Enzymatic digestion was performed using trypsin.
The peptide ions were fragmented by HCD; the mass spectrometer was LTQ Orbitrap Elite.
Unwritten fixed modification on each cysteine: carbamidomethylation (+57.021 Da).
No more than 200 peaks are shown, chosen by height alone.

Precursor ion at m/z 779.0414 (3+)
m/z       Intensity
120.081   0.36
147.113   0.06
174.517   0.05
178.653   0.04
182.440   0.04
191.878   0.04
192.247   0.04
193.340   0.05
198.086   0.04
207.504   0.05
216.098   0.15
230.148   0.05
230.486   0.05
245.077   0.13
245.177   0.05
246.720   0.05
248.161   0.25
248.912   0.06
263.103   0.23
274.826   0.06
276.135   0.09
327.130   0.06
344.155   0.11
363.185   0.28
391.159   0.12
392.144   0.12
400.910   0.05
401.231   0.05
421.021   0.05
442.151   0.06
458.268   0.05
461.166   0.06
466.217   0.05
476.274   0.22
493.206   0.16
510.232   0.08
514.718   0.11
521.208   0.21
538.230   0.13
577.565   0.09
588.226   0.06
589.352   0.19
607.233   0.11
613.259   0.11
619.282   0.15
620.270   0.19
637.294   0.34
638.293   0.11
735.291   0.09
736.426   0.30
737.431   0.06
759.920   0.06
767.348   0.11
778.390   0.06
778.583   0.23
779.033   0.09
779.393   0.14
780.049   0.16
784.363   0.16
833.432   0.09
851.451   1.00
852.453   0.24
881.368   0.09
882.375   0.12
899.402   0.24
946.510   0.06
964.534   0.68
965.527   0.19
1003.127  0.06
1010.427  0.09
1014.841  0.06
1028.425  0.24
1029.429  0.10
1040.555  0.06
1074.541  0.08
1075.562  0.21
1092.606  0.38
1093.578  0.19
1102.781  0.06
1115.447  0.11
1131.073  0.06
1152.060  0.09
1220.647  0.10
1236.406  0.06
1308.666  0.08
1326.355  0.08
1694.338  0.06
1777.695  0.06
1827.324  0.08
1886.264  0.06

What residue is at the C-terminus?
Lysine (K)

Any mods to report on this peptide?
No.

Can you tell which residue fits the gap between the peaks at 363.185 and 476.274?
Spacing 113.089 -> leucine or isoleucine (L/I), residue mass 113.084.

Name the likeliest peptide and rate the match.
QFDFVFDESQQIDFLLDTK
Confidence: 99%
Next best: nothing close

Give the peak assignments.
immonium F at 120.081, y1 at 147.113, SQ-18 internal at 198.086, SQ internal at 216.098, y2-18 at 230.148, DE internal at 245.077, y2 at 248.161, FD internal at 263.103, b2 at 276.135, SQQ internal at 344.155, y3 at 363.185, b3 at 391.159, FDE internal at 392.144, y4-18 at 458.268, y4 at 476.274, a4 at 510.232, b4-17 at 521.208, b4 at 538.230, y5 at 589.352, b5-18 at 619.282, b5-17 at 620.270, b5 at 637.294, b5+i at 638.293, y6 at 736.426, y6+i at 737.431, b6-17 at 767.348, b6 at 784.363, y7-18 at 833.432, y7 at 851.451, y7+i at 852.453, b7-18 at 881.368, b7-17 at 882.375, b7 at 899.402, y8-18 at 946.510, y8 at 964.534, b8-18 at 1010.427, b8 at 1028.425, b8+i at 1029.429, y9-17 at 1075.562, y9 at 1092.606, b9 at 1115.447, y10 at 1220.647

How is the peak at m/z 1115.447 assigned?
m/z 1115.447 = b9; the first 9 residues (QFDFVFDES), charge 1+.

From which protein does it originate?
Pre-mRNA-splicing factor ATP-dependent RNA helicase-like protein cdc28 (cdc28, Q10752), residues 372 to 390.